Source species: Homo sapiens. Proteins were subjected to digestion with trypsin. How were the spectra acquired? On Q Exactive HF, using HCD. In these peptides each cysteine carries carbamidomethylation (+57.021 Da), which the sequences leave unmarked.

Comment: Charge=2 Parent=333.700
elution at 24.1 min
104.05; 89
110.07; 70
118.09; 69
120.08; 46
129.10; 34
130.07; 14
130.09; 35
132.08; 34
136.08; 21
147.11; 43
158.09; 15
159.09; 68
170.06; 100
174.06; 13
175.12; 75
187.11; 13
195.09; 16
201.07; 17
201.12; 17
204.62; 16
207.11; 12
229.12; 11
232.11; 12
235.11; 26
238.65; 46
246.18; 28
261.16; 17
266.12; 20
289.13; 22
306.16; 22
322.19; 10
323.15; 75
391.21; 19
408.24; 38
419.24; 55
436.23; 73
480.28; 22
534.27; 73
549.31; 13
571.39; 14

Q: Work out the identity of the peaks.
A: 110.07 immonium H, 118.09 y1, 266.12 b3, 323.15 b4, 408.24 a5, 436.23 b5, 549.31 b6

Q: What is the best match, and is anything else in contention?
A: GAHGIIV (95%)